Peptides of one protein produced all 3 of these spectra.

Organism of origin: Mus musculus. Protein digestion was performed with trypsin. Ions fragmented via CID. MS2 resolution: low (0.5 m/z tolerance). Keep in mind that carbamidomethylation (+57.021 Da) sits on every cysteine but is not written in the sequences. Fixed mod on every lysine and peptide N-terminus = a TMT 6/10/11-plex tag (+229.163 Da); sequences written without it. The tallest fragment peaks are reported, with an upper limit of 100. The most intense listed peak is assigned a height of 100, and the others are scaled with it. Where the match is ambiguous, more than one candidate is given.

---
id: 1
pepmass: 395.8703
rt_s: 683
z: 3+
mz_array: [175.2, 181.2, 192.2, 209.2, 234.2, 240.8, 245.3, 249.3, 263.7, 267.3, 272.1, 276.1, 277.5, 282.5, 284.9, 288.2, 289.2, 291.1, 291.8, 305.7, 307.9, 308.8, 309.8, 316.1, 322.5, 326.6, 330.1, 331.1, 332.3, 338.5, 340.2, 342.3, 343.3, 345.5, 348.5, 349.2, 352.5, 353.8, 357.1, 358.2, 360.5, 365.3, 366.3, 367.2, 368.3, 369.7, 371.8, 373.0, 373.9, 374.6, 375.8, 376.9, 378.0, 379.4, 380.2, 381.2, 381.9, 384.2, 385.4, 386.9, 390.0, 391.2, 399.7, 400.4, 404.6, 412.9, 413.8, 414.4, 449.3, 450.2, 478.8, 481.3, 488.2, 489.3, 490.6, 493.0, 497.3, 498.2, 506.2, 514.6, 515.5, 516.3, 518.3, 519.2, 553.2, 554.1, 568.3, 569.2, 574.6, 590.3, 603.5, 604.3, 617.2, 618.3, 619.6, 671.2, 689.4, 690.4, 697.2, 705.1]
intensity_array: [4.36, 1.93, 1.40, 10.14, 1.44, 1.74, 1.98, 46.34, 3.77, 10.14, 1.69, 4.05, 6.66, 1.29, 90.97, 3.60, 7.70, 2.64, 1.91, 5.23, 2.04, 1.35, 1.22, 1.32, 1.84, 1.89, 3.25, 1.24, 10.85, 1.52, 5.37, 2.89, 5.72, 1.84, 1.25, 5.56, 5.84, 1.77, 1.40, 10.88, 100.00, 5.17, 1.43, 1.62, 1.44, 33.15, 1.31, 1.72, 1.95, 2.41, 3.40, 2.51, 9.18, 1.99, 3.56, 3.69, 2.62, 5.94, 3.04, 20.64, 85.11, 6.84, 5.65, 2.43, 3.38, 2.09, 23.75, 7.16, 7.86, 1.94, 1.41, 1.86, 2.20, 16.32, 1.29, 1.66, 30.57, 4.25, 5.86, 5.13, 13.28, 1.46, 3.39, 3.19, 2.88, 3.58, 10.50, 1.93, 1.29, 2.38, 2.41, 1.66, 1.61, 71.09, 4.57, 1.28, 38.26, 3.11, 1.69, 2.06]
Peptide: GAMEAHANR [firm]
Annotated peaks:
175.2,y1
249.3,y4^2+
284.9,y5^2+
289.2,y2
349.2,y6^2+
358.2,b2
390.0,parent-18^3+
413.8,b6^2+
449.3,b7^2+
489.3,b3
497.3,y4
498.2,y4 isotope
506.2,b8^2+
568.3,y5
569.2,y5 isotope
618.3,b4
689.4,b5
690.4,b5 isotope

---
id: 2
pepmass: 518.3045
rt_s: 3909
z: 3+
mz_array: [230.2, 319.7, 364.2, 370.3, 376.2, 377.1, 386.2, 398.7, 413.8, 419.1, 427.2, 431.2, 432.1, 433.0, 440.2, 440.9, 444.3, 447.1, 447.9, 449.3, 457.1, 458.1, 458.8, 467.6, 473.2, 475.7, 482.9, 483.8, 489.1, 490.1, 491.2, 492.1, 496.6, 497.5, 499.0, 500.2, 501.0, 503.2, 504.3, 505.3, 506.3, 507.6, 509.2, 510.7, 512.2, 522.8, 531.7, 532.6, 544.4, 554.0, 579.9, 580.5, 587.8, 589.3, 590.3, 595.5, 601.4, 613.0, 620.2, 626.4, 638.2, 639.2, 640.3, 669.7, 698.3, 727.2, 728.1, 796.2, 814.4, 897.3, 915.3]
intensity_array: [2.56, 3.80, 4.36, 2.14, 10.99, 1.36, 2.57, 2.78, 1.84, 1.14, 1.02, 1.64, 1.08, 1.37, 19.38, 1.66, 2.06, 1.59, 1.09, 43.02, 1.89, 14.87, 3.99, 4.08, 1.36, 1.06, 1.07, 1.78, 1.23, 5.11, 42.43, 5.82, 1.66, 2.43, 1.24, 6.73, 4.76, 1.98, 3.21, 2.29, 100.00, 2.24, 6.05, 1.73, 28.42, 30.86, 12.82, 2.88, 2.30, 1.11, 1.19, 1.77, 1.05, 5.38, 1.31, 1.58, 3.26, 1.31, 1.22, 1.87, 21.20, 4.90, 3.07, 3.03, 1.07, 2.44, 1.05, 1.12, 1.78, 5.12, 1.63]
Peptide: SLPLSSTFDK [firm]
Annotated peaks:
319.7,y3^2+
364.2,b5^2+
376.2,y1
377.1,y1 isotope
449.3,b7-18^2+
458.1,b7^2+
491.2,y2
492.1,y2 isotope
509.2,b3-18
512.2,parent-18^3+
522.8,b8-18^2+
531.7,b8^2+
589.3,b9^2+
638.2,y3
639.2,y3 isotope

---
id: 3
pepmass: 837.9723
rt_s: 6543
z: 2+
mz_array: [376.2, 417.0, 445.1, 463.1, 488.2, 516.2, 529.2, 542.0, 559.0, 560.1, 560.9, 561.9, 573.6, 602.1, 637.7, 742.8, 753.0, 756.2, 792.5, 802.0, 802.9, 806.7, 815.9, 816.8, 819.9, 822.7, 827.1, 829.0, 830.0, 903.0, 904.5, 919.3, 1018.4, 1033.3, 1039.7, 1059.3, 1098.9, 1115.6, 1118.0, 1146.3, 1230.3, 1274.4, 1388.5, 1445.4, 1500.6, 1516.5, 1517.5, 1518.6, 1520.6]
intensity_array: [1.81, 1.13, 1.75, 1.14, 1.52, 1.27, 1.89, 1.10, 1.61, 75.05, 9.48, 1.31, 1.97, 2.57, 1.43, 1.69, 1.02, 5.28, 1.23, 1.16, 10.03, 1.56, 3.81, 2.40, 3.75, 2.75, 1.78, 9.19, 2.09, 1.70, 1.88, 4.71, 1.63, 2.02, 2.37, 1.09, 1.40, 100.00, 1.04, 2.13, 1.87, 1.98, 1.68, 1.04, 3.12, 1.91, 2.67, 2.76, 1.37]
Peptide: GGTDPVYNIGALLR [firm]
Annotated peaks:
529.2,y5
560.1,b4
560.9,b4 isotope
829.0,parent-18^2+
1033.3,b8
1115.6,y10
1146.3,b9
1274.4,b11
1500.6,b13

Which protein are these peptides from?
Syntabulin (Sybu, Q8BHS8).

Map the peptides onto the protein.
SLPLSSTFDK (404-413), GAMEAHANR (566-574), GGTDPVYNIGALLR (633-646).

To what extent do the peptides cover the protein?
The covered part amounts to 33 of 665 residues (5%).